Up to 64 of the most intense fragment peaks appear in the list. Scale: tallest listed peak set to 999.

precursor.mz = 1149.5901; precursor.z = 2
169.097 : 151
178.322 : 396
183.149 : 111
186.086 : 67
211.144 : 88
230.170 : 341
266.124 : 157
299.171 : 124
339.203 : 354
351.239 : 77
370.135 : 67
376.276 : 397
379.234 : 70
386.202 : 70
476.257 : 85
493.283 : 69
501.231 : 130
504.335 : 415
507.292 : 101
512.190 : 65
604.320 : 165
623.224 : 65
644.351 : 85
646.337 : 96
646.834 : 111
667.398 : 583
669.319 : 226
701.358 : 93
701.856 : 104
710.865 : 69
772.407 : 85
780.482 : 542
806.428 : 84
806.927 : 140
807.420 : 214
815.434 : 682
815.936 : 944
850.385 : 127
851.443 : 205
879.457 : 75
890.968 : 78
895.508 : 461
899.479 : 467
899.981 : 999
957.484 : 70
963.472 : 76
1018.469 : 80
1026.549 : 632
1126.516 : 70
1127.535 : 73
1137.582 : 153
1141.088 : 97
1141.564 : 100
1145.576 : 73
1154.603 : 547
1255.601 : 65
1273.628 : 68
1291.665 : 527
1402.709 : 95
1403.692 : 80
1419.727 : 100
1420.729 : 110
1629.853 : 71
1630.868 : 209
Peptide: LGQSDPAPLQHQMDIYQK(tmt) - 99%
PTMs: a TMT 6/10/11-plex tag on K18
Monoisotopic mass: 2297.1677 Da
Precursor error: -0.9 ppm
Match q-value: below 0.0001
Protein: Transketolase (TKT, P29401)
Position in protein: 187-204
Fragment annotation:
169.097 : 151 (int PA)
178.322 : 396 (?)
183.149 : 111 (int PL-CO)
186.086 : 67 (int GQ)
211.144 : 88 (int PL)
230.170 : 341 (tag ion)
266.124 : 157 (int QH)
299.171 : 124 (b3)
339.203 : 354 (int PLQ)
351.239 : 77 (?)
370.135 : 67 (?)
376.276 : 397 (y1)
379.234 : 70 (int PAPL)
386.202 : 70 (b4)
476.257 : 85 (?)
493.283 : 69 (?)
501.231 : 130 (b5)
504.335 : 415 (y2)
507.292 : 101 (int PAPLQ)
512.190 : 65 (int HQMD)
604.320 : 165 (int PLQHQ)
623.224 : 65 (?)
644.351 : 85 (int PAPLQH)
646.337 : 96 (?)
646.834 : 111 (?)
667.398 : 583 (y3)
669.319 : 226 (b7)
701.358 : 93 (y9-H2O++)
701.856 : 104 (y9-NH3++)
710.865 : 69 (?)
772.407 : 85 (?)
780.482 : 542 (y4)
806.428 : 84 (y11-H2O++)
806.927 : 140 (y11-NH3++)
807.420 : 214 (?)
815.434 : 682 (y11++)
815.936 : 944 (y11++ iso1)
850.385 : 127 (?)
851.443 : 205 (?)
879.457 : 75 (b9)
890.968 : 78 (y13-NH3++)
895.508 : 461 (y5)
899.479 : 467 (y13++)
899.981 : 999 (y13++ iso1)
957.484 : 70 (?)
963.472 : 76 (?)
1018.469 : 80 (?)
1026.549 : 632 (y6)
1126.516 : 70 (?)
1127.535 : 73 (?)
1137.582 : 153 (y7-NH3)
1141.088 : 97 (p-NH3++)
1141.564 : 100 (?)
1145.576 : 73 (?)
1154.603 : 547 (y7)
1255.601 : 65 (b12-NH3)
1273.628 : 68 (?)
1291.665 : 527 (y8)
1402.709 : 95 (y9-NH3)
1403.692 : 80 (?)
1419.727 : 100 (y9)
1420.729 : 110 (y9 iso1)
1629.853 : 71 (y11)
1630.868 : 209 (?)

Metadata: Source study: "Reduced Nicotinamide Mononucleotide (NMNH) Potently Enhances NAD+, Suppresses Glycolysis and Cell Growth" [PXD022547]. Taxonomy: Homo sapiens. The study tests whether reduced nicotinamide mononucleotide (NMNH) raises NAD+ and NADH more strongly than NMN and how it affects glycolysis, the TCA cycle and cell growth. Proteomics of human cultured cells treated with NMNH or control used TMT sixplex labelling, so each run holds a mix of conditions, apparently split into HPLC fractions. Sample conditions: material: cultured cells. The protease used was trypsin. Fragment spectra were generated by HCD and measured on Orbitrap Fusion Lumos.